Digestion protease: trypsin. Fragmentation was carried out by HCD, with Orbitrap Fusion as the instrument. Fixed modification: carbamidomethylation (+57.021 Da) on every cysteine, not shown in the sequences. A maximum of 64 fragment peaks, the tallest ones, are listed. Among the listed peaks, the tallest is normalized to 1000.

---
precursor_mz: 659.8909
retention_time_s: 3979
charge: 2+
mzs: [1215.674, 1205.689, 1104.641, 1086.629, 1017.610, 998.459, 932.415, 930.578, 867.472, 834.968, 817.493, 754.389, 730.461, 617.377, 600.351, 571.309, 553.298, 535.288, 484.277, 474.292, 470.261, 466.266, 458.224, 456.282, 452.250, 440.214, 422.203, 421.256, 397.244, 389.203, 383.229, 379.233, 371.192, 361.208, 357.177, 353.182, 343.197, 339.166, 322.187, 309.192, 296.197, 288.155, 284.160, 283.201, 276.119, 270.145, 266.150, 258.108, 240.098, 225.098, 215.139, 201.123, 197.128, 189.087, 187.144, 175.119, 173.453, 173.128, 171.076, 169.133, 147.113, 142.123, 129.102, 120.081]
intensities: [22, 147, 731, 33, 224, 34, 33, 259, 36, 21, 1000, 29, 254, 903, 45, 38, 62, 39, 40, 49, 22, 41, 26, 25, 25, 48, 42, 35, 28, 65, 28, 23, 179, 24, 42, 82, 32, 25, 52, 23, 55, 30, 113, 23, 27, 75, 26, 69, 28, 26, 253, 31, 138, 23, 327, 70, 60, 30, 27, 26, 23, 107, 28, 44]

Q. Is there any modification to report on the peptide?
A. No reportable modification.

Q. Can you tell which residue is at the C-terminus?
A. Arginine (R)

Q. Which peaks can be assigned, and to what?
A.
y1 175.119
y2 322.187
y3 421.256
y5 617.377
y6 730.461
y7 817.493
y8 930.578
y9 1017.610
y10 1104.641
y11 1205.689
b2 215.139
b4 389.203
y5-NH3 600.351
y10-H2O 1086.629
b2-H2O 197.128
b3-H2O 284.160
b4-H2O 371.192
b5-H2O 484.277
b6-H2O 571.309
a2 187.144
a4 361.208
TS-H2O internal 171.076
SL-CO internal 173.128
TS internal 189.087
SL internal 201.123
TSS-H2O internal 258.108
SSL-H2O internal 270.145
TSS internal 276.119
SSL internal 288.155
PVV internal 296.197
SLPV internal 397.244
F immonium 120.081

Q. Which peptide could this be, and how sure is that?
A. ITSSLSLPVVFR 99%